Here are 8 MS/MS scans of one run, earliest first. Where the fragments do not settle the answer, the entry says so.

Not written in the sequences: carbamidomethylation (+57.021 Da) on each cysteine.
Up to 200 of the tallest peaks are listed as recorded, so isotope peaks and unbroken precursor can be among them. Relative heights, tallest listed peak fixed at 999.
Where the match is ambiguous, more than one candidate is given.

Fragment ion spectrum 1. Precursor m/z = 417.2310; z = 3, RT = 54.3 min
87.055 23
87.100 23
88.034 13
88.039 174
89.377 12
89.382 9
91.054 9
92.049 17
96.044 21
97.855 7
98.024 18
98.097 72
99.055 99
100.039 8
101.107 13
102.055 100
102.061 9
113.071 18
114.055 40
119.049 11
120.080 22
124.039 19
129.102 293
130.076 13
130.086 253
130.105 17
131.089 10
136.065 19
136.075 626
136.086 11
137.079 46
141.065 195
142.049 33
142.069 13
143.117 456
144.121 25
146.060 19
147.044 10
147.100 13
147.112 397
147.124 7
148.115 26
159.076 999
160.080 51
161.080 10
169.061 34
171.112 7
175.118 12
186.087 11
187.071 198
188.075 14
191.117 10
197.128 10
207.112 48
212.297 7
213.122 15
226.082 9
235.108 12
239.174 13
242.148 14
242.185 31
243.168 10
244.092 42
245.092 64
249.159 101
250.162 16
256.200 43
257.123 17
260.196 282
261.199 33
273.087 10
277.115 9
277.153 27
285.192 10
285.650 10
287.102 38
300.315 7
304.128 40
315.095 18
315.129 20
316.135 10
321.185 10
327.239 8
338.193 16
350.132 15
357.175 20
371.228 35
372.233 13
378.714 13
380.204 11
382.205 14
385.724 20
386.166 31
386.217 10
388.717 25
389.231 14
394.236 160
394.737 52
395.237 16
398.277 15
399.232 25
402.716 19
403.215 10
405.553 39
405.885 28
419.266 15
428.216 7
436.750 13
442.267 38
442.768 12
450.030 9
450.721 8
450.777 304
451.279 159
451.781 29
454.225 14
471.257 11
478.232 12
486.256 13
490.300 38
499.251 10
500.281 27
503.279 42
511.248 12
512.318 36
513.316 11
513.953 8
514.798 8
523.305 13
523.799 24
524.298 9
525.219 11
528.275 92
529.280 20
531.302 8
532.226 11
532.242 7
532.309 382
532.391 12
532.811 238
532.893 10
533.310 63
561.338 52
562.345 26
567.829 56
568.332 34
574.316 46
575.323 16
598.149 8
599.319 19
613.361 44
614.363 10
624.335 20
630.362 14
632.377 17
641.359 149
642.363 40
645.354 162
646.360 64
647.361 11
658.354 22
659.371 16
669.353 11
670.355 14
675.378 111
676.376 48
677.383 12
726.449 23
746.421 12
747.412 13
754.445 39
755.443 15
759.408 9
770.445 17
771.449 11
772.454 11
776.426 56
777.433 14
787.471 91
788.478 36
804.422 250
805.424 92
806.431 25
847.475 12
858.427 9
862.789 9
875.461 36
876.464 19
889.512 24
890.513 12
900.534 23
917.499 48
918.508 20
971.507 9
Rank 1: DAYLK[+14.0157]AANELK 90%
Matched peaks: 87.055 is imm N | 88.039 is a1 | 101.107 is imm K | 102.055 is imm E | 129.102 is y1-H2O | 130.086 is y1-NH3 | 130.105 is y1-H2O isotope | 131.089 is y1-NH3 isotope | 136.075 is imm Y | 137.079 is imm Y isotope | 147.112 is y1 | 148.115 is y1 isotope | 159.076 is a2 | 160.080 is a2 isotope | 169.061 is b2-H2O | 186.087 is internal AN | 187.071 is b2 | 188.075 is b2 isotope | 207.112 is internal AY-CO | 226.082 is internal NE-H2O | 235.108 is internal AY | 242.185 is y2-H2O | 243.168 is y2-NH3 | 244.092 is internal NE | 249.159 is internal YL-CO | 250.162 is internal YL-CO isotope | 256.200 is internal LK[+14.0157] | 257.123 is internal AAN | 260.196 is y2 | 261.199 is y2 isotope | 277.153 is internal YL | 285.192 is internal K[+14.0157]AA | 315.129 is internal ANE | 327.239 is internal LK[+14.0157]A | 350.132 is b3 | 357.175 is internal NEL | 371.228 is y3-H2O | 372.233 is y3-H2O isotope | 385.724 is y7-NH3++ | 386.166 is internal AANE | 394.236 is y7++ | 394.737 is y7++ isotope | 395.237 is y7++ 2nd isotope | 398.277 is internal LK[+14.0157]AA | 399.232 is internal K[+14.0157]AAN | 419.266 is internal YLK[+14.0157] | 442.267 is y8-NH3++ | 442.768 is y8-NH3++ isotope | 450.777 is y8++ | 451.279 is y8++ isotope | 451.781 is y8++ 2nd isotope | 486.256 is y4-NH3 | 490.300 is internal AYLK[+14.0157] | 503.279 is y4 | 523.305 is y9-H2O++ | 523.799 is y9-NH3++ | 524.298 is y9-NH3++ isotope | 532.309 is y9++ | 532.811 is y9++ isotope | 533.310 is y9++ 2nd isotope | 567.829 is y10++ | 568.332 is y10++ isotope | 574.316 is y5 | 575.323 is y5 isotope | 645.354 is y6 | 646.360 is y6 isotope | 647.361 is y6 2nd isotope | 658.354 is b6-H2O | 770.445 is y7-NH3 | 771.449 is y7-NH3 isotope | 772.454 is y7-NH3 2nd isotope | 787.471 is y7 | 788.478 is y7 isotope

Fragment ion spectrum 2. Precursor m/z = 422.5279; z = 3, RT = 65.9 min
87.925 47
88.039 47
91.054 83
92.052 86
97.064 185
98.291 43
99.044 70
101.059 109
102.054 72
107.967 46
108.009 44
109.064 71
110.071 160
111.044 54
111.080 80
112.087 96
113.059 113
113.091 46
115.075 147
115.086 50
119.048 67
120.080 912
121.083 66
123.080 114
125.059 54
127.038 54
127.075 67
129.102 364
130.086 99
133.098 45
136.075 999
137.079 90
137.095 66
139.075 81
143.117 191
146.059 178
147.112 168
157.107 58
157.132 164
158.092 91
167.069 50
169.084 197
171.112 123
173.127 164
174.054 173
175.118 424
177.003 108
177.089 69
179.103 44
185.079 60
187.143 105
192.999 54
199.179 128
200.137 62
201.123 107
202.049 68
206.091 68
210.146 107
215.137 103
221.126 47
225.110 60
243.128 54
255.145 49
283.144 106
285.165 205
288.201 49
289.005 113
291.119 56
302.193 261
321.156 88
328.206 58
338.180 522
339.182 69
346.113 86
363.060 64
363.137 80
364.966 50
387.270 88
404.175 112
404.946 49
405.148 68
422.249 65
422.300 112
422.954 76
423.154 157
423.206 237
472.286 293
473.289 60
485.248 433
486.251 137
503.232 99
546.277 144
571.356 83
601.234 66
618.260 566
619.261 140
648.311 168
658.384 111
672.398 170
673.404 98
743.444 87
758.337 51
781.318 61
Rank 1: RQW[+31.9898]DYFYR 90%
Matched peaks: 88.039 is imm D | 112.087 is imm R-NH3 | 120.080 is imm F | 121.083 is imm F isotope | 136.075 is imm Y | 137.079 is imm Y isotope | 157.107 is y1-H2O | 158.092 is y1-NH3 | 175.118 is y1 | 243.128 is y3++ | 285.165 is b2 | 321.156 is y2-NH3 | 338.180 is y2 | 339.182 is y2 isotope | 485.248 is y3 | 486.251 is y3 isotope | 503.232 is b3 | 601.234 is b4-NH3 | 618.260 is b4 | 619.261 is b4 isotope | 648.311 is y4 | 781.318 is b5

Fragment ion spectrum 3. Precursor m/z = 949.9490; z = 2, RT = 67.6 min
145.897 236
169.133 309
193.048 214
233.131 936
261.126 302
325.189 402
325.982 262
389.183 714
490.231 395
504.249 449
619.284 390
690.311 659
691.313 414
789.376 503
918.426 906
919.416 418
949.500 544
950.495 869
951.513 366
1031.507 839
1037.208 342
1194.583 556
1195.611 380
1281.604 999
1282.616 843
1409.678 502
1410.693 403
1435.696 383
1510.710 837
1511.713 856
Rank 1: no peptide assigned

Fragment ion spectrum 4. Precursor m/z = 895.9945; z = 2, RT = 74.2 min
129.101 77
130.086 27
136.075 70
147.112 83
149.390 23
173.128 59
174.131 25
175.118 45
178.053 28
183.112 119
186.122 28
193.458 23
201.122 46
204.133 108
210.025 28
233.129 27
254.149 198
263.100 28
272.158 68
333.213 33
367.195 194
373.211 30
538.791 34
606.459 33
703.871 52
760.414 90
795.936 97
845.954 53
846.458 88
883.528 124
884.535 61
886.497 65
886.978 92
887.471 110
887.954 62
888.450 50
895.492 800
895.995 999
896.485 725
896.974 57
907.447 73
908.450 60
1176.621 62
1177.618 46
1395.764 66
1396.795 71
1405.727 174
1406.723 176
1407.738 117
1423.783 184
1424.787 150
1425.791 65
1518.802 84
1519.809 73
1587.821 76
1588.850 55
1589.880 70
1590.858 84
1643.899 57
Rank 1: VTALGTALRPLNSEYGK as its M+1 isotope 99%
Matched peaks: 129.101 is y1-H2O | 130.086 is y1-NH3 | 136.075 is imm Y | 147.112 is y1 | 173.128 is a2 | 183.112 is b2-H2O | 186.122 is y2-H2O | 201.122 is b2 | 204.133 is y2 | 254.149 is b3-H2O | 272.158 is b3 | 367.195 is y3 | 845.954 is y16++ | 846.458 is y16++ isotope | 883.528 is b9 | 884.535 is b9 isotope | 886.978 is p-NH3++ | 895.492 is p++ | 895.995 is p++ isotope | 907.447 is y8 | 908.450 is y8 isotope | 1176.621 is y10 | 1177.618 is y10 isotope | 1405.727 is y13 | 1406.723 is y13 isotope | 1423.783 is b14 | 1424.787 is b14 isotope | 1425.791 is b14 2nd isotope | 1518.802 is y14 | 1519.809 is y14 isotope

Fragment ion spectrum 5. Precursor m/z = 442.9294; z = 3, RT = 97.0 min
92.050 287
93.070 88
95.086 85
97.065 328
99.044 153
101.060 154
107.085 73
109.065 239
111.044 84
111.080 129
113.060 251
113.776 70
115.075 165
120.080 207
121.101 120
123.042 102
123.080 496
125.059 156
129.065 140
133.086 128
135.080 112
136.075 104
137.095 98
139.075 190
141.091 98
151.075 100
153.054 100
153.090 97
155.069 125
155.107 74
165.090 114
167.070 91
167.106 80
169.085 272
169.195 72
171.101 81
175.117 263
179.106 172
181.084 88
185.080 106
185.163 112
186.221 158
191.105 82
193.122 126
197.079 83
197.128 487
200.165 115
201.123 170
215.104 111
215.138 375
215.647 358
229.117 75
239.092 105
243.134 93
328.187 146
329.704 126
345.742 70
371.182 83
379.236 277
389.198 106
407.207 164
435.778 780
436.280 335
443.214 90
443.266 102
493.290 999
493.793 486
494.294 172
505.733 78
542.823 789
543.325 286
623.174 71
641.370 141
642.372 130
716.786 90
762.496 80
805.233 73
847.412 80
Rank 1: unassigned

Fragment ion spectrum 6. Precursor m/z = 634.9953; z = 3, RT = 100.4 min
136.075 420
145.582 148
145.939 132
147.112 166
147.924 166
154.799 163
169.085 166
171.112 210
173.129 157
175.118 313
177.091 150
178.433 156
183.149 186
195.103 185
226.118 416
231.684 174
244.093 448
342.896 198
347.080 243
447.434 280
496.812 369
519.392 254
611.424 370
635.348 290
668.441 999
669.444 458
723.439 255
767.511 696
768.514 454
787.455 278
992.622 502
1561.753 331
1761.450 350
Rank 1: not identified

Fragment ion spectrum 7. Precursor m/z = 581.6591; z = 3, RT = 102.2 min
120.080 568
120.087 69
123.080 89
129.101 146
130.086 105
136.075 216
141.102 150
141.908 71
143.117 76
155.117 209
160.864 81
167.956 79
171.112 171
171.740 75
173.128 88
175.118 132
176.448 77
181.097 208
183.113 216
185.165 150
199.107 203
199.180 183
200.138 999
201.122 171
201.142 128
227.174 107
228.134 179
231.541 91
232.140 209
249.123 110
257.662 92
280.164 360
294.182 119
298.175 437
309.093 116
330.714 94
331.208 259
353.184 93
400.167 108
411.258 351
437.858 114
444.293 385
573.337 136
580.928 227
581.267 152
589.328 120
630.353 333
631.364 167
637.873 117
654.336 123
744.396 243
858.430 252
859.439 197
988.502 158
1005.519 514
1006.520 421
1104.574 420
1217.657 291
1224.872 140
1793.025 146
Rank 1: NIPTVLVFQNGEVVGR as its M+1 isotope 98%
Matched peaks: 120.080 is imm F | 171.112 is internal PT-CO | 173.128 is internal TV-CO | 175.118 is y1 | 181.097 is internal PT-H2O | 183.113 is internal TV-H2O | 199.107 is internal PT | 200.138 is a2 | 201.122 is internal TV | 201.142 is a2 isotope | 228.134 is b2 | 232.140 is y2 | 280.164 is y5++ | 298.175 is internal PTV | 331.208 is y3 | 411.258 is internal IPTV | 858.430 is y8 | 859.439 is y8 isotope | 1005.519 is y9 | 1006.520 is y9 isotope | 1104.574 is y10 | 1217.657 is y11

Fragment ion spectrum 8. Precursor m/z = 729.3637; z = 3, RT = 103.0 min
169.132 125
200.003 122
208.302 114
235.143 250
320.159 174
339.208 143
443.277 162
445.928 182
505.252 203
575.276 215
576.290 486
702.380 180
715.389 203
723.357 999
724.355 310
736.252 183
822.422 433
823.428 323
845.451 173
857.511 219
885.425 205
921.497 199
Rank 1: VYGLSNVQAGEM[+15.9949]VVFACGLR 90%
Matched peaks: 235.143 is a2 | 320.159 is b3 | 505.252 is y4 | 576.290 is y5 | 723.357 is y6 | 724.355 is y6 isotope | 822.422 is y7 | 823.428 is y7 isotope | 921.497 is y8

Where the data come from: Recorded for this sample: organism: bacterioplankton community (unclassified bacteria); material: seawater, 0.2-3 µm filter fraction (free-living bacteria); setting: coastal North Sea, 1 m depth, spring phytoplankton bloom; time: sampling day 7; time of day: 9 pm (late); fraction: gel slice 19. Proteins were digested with trypsin. The mass spectrometer used was Q Exactive, with HCD as the fragmentation method.